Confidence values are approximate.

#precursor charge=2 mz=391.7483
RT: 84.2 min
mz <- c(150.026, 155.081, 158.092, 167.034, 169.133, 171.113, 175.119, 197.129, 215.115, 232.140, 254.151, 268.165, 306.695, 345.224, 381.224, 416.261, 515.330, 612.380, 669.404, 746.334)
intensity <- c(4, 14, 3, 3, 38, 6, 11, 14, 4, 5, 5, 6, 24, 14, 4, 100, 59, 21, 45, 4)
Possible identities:
* LGPVALGR, probability 99%
Chemical formula: C35H63N11O9; Matched intensity: 96%; Cleavages seen: 7 of 7; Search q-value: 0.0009; Measured neutral mass: 781.482 Da; Stretches of unproven order: none
Peak annotations:
internal-GP: 155.081
y1-NH3: 158.092
internal-PV-CO: 169.133
b2: 171.113
y1: 175.119
internal-PV: 197.129
y2-NH3: 215.115
y2: 232.140
internal-GPV: 254.151
b3: 268.165
y6 2+: 306.695
y3: 345.224
y4: 416.261
y5: 515.330
y6: 612.380
y7: 669.404

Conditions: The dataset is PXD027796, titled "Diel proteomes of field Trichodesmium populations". Sample conditions: organism: Trichodesmium; material: colonies of mixed morphology; setting: open ocean surface, subtropical Atlantic; extract: SDS protein extract, tryptic digest. The digestion used trypsin. Measurements were performed with Q Exactive HF as the instrument.